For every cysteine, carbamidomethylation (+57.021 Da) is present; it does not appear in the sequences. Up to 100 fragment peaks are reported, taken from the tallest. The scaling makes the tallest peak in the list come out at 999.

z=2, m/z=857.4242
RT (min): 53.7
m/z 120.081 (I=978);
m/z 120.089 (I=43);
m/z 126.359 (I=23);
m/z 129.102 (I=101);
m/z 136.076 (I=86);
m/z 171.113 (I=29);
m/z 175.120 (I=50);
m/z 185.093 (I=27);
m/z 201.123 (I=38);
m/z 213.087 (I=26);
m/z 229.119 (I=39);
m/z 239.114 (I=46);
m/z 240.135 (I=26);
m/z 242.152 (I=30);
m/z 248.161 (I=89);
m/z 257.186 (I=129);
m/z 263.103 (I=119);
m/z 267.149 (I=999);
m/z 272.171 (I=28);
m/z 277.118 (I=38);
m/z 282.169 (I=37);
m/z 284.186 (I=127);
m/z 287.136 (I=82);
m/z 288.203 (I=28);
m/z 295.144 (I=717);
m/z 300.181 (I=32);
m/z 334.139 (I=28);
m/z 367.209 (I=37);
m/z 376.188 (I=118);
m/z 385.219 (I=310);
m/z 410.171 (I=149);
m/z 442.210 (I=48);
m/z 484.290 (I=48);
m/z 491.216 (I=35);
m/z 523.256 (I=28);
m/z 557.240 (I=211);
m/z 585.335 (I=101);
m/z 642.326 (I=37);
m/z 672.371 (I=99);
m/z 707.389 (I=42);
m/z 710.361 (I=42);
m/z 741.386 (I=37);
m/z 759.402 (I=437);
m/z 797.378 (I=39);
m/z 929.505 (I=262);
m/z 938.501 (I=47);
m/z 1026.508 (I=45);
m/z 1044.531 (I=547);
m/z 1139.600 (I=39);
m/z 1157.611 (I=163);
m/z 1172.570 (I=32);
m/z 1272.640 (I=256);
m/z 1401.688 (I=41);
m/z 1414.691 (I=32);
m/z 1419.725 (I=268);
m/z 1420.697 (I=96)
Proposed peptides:
#1 FFFDIDAVSSTVHTK (firm)
Precursor mass error: -4.2 ppm
Matched intensity: 85%
Organism: Myxococcus xanthus
Annotation:
m/z 248.16: y2
m/z 385.22: y3
m/z 484.29: y4
m/z 585.34: y5
m/z 672.37: y6
m/z 759.40: y7
m/z 929.51: y9
m/z 1044.53: y10
m/z 1157.61: y11
m/z 1272.64: y12
m/z 1419.73: y13
m/z 710.36: y13^2
m/z 295.14: b2
m/z 442.21: b3
m/z 557.24: b4
m/z 129.10: y1-18
m/z 367.21: y3-18
m/z 741.39: y7-18
m/z 1026.51: y10-18
m/z 1139.60: y11-18
m/z 1401.69: y13-18
m/z 267.15: a2
m/z 171.11: internal-AV
m/z 201.12: internal-TV
m/z 229.12: internal-DI
m/z 239.11: internal-HT
m/z 263.10: internal-FD
m/z 376.19: internal-FDI
m/z 410.17: internal-FFD
m/z 491.22: internal-FDID
m/z 523.26: internal-FFDI
m/z 120.08: imm. F

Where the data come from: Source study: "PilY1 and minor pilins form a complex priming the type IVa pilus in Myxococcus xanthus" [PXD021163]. Organism of origin: Myxococcus xanthus DK 1622. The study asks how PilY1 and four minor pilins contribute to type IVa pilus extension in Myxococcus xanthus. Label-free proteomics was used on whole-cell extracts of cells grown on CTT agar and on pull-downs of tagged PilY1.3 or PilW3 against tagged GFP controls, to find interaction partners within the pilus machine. Proteolytic enzyme: trypsin. Instrument | Q Exactive.